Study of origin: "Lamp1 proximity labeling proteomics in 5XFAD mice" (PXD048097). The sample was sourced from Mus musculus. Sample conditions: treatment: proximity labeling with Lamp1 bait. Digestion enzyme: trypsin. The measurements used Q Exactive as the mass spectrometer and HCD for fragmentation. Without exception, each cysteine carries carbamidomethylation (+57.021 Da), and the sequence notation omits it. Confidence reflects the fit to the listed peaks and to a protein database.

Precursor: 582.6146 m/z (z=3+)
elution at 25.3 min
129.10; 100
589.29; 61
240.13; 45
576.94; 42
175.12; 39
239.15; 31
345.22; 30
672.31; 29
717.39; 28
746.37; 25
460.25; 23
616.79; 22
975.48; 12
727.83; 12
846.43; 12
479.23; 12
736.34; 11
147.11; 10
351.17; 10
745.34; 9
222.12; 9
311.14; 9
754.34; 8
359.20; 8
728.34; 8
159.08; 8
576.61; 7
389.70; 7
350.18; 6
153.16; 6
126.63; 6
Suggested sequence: QKEQAGEEEKEDAVR, confident
Modified residues: none; Molecular formula: C70H116N22O30; Calculated monoisotopic mass: 1744.8228 Da; Mass error: -0.5 ppm; Backbone bonds with an ion: 9 of 14; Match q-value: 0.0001; Protein match: Sodium channel protein type 2 subunit alpha (Scn2a, B1AWN6); Protein positions: 510-524; Precursor neutral mass: 1744.822 Da; Order not fixed by the main ion series: Q1-K2, E3-Q4, A5-E7, A13-V14
Peak annotations: y1+ +R = 175.12; y3+ +AV = 345.22; y4+ +D = 460.25; y5+ +E = 589.29; y6+ +K = 717.39; y6++ = 359.20; y7+ +E = 846.43; y8+ +E = 975.48; y11++ +AGE = 616.79; y13++ +EQ = 745.34; y8-H2O++ = 479.23; y12-NH3++ = 672.31; y13-H2O++ = 736.34; b2-H2O+ = 239.15; b2-NH3+ = 240.13; b7-NH3+ = 754.34; b13-H2O++ = 727.83; p-H2O+++ = 576.61; p-NH3+++ = 576.94